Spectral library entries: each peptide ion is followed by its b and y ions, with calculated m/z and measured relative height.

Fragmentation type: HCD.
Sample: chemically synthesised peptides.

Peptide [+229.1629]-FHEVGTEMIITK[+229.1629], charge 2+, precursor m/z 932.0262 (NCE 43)
376.276 519 y1
377.239 999 b1
477.323 599 y2
514.298 769 b2
590.407 370 y3
643.340 999 b3
703.492 110 y4
742.409 330 b4
799.430 140 b5
834.532 110 y5
900.478 90 b6
963.575 60 y6
1029.520 330 b7
1064.622 70 y7
1121.644 100 y8
1160.561 170 b8
1273.645 60 b9

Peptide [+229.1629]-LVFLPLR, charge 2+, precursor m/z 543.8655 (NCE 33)
175.119 999 y1
288.203 20 y2
343.254 390 b1
385.256 130 y3
442.323 290 b2
498.340 70 y4
589.391 500 b3
645.408 220 y5
702.475 939 b4
744.477 370 y6
799.528 70 b5
912.612 270 b6

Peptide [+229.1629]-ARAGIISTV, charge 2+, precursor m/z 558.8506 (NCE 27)
118.086 60 y1
219.134 360 y2
293.187 20 b4++
301.207 20 b1
306.166 140 y3
349.729 70 b5++
406.271 110 b6++
449.787 400 b7++
457.308 30 b2
500.311 999 b8++
528.346 20 b3
698.451 30 b5
811.535 90 b6
898.567 70 b7
999.615 20 b8

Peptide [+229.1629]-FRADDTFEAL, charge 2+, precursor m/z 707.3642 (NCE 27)
132.102 50 y1
203.139 110 y2
332.182 20 y3
417.719 350 b5++
468.243 40 b6++
541.777 100 b7++
580.298 20 y5
606.298 879 b8++
641.817 999 b9++
695.325 20 y6
719.404 50 b4
834.431 60 b5
935.478 20 b6
1082.547 40 b7
1211.589 90 b8
1282.627 10 b9

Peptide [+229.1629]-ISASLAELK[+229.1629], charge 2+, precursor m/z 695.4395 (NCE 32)
343.254 699 b1
376.276 639 y1
430.286 320 b2
489.360 450 y2
501.323 300 b3
588.355 340 b4
618.402 320 y3
689.440 420 y4
701.440 320 b5
772.477 300 b6
802.524 210 y5
889.556 400 y6
901.519 519 b7
960.593 240 y7
1014.603 330 b8
1047.625 999 y8

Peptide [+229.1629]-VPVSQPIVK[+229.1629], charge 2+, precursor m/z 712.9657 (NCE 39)
329.239 999 b1
343.244 30 y4++
376.276 430 y1
426.291 50 b2
475.344 310 y2
525.360 80 b3
548.850 30 y8++
588.428 60 y3
612.392 90 b4
685.481 839 y4
740.450 150 b5
813.540 30 y5
900.572 140 y6
950.587 30 b7
999.640 30 y7
1049.656 20 b8
1096.693 320 y8

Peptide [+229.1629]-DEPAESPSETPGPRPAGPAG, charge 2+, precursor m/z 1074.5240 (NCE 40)
244.129 110 y3
301.151 110 y4
345.197 999 b1
372.188 20 y5
469.241 240 y6
474.240 579 b2
571.292 100 b3
642.330 120 b4
722.394 50 y8
771.372 180 b5
779.416 20 y9
840.407 40 b14++
858.404 110 b6
876.469 170 y10
977.516 110 y11
1042.489 20 b8
1106.559 20 y12
1171.532 40 b9
1193.591 20 y13
1272.579 30 b10
1290.644 110 y14
1377.676 90 y15
1506.718 20 y16
1577.755 20 y17
1674.808 90 y18
1803.851 20 y19

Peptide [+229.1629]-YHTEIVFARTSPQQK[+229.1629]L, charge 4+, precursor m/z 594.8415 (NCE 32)
265.650 138 b2++
316.174 241 b3++
380.695 861 b4++
393.234 69 b1
421.768 34 y5++
437.237 448 b5++
486.771 103 b6++
489.360 207 y2
512.279 34 b11+++
530.292 276 b2
587.316 69 b13+++
593.859 34 y8++
617.418 172 y3
629.377 276 y9++
631.340 34 b3
702.912 999 y10++
749.088 34 b15+++
752.446 964 y11++
760.383 207 b4
767.914 103 b11++
808.988 551 y12++
873.509 241 y13++
880.470 34 b13++